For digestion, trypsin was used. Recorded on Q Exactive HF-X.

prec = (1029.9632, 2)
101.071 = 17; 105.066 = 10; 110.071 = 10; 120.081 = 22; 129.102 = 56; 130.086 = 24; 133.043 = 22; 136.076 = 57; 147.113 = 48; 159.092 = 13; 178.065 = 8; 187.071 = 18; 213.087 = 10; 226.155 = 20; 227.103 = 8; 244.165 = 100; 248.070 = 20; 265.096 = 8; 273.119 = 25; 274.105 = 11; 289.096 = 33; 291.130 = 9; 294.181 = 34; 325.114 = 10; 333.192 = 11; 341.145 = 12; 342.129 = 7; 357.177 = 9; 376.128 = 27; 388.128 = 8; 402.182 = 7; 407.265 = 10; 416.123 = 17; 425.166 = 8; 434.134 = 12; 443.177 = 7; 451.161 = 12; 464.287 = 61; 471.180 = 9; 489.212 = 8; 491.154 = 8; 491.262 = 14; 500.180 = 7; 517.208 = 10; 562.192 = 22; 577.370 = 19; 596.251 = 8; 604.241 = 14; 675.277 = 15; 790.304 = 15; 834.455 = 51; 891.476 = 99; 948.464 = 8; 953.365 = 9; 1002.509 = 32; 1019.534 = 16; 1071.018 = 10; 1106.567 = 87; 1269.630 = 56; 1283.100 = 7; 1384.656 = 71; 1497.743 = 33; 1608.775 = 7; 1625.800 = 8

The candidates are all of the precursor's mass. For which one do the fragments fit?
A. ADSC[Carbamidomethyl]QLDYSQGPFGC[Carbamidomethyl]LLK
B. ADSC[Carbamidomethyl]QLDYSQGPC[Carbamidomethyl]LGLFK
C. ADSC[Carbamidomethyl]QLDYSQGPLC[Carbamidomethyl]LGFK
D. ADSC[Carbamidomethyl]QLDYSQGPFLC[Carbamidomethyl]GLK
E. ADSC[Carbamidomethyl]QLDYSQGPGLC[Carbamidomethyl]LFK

Candidate B. b and y ions with a match: 16 for A, 20 for B, 18 for C, 16 for D and 18 for E.

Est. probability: 99%
Fragment ions:
ion	m/z
y8	891.476
y10	1106.567
y12	1384.656
y4	464.287
Y immonium	136.076
y1-H2O	129.102
y11	1269.630
y7	834.455
y1	147.113
y2	294.181
y13	1497.743
int C[Carbamidomethyl]Q	289.096
y9-NH3	1002.509
int SC[Carbamidomethyl]Q	376.128
int SQG	273.119
y1-NH3	130.086
b5	562.192
C(cam) immonium	133.043
F immonium	120.081
int SC[Carbamidomethyl]	248.070
y5	577.370
b2	187.071
b4-H2O	416.123
Q immonium	101.071
y9	1019.534
b7	790.304
b6	675.277
b4	434.134
b3	274.105
y3	407.265
int C[Carbamidomethyl]QLD	517.208
b8	953.365
int QLD	357.177
int SC[Carbamidomethyl]QL	489.212
y14	1625.800
int DSC[Carbamidomethyl]Q	491.154
y14-NH3	1608.775
int C[Carbamidomethyl]QL	402.182